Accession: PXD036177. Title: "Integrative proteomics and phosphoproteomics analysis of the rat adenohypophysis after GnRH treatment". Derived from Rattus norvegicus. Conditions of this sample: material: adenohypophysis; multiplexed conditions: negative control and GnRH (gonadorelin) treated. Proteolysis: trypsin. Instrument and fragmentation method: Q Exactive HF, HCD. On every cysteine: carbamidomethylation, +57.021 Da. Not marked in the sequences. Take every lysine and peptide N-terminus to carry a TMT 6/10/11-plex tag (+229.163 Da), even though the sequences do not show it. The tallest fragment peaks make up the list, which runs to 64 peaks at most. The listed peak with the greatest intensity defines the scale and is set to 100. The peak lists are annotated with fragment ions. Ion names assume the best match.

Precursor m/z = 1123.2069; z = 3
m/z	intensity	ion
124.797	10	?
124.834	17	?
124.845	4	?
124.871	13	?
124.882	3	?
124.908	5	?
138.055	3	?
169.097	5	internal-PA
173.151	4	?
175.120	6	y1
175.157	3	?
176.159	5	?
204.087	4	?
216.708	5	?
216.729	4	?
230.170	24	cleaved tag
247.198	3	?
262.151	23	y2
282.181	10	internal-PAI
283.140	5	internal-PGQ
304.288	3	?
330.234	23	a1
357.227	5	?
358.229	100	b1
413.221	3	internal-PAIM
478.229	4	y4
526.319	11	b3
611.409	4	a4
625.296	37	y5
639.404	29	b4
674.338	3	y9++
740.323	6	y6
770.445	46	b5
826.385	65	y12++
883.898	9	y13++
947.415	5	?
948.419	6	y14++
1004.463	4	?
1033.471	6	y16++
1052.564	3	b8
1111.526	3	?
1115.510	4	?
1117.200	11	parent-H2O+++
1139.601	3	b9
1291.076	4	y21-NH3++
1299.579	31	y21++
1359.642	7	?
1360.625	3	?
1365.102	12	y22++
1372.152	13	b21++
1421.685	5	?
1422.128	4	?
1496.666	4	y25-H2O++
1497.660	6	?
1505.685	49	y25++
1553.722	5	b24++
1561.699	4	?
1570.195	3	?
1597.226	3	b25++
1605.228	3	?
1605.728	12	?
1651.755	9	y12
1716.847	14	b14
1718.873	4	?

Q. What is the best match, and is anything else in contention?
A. QPAIMPGQSYGLEDGSCSYKDFSESR - 99%